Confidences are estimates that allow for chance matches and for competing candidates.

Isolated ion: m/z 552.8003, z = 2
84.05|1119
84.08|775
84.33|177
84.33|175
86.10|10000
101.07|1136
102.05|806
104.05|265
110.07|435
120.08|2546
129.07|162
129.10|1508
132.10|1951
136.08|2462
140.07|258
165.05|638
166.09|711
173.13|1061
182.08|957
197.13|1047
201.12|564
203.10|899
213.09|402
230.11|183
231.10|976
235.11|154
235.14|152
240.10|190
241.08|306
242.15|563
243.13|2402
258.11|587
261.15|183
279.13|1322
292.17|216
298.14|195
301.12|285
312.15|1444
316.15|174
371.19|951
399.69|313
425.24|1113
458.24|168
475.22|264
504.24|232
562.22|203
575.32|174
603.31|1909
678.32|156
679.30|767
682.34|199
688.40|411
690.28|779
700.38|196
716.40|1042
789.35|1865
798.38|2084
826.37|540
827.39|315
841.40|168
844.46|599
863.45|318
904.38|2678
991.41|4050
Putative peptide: KYPDVIQEL [99%]
PTMs: none | Formula: C51H81N11O16 | Calculated monoisotopic mass: 1103.5863 Da | Backbone bonds with an ion: 6 of 8 | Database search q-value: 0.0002 | Source protein: Metal transporter CNNM4 (CNNM4, Q6P4Q7) | Protein's organism: Homo sapiens | Order taken from the database: K1-Y2, P3-D4
Peak labels:
84.05|1119 immonium E-H2O
84.08|775 immonium K-NH3
84.33|177 unknown
84.33|175 unknown
86.10|10000 immonium L/I
101.07|1136 immonium Q
102.05|806 immonium E
104.05|265 unknown
110.07|435 unknown
120.08|2546 unknown
129.07|162 unknown
129.10|1508 unknown
132.10|1951 y1
136.08|2462 immonium Y
140.07|258 unknown
165.05|638 unknown
166.09|711 unknown
173.13|1061 unknown
182.08|957 unknown
197.13|1047 unknown
201.12|564 unknown
203.10|899 unknown
213.09|402 unknown
230.11|183 unknown
231.10|976 unknown
235.11|154 unknown
235.14|152 unknown
240.10|190 unknown
241.08|306 unknown
242.15|563 unknown
243.13|2402 y2-H2O
258.11|587 unknown
261.15|183 y2
279.13|1322 unknown
292.17|216 b2
298.14|195 unknown
301.12|285 unknown
312.15|1444 int. PDV
316.15|174 unknown
371.19|951 y3-H2O
399.69|313 unknown
425.24|1113 int. PDVI
458.24|168 unknown
475.22|264 int. YPDV
504.24|232 b4
562.22|203 unknown
575.32|174 a5
603.31|1909 b5
678.32|156 unknown
679.30|767 unknown
682.34|199 int. PDVIQE
688.40|411 a6
690.28|779 unknown
700.38|196 unknown
716.40|1042 b6
789.35|1865 unknown
798.38|2084 unknown
826.37|540 unknown
827.39|315 unknown
841.40|168 unknown
844.46|599 b7
863.45|318 unknown
904.38|2678 unknown
991.41|4050 unknown

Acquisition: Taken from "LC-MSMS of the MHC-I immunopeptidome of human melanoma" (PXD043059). Taxon: Homo sapiens. The sample: extract: MHC class I immunoprecipitated peptides. Digestion protocol: none (no protease). MS used: orbitrap.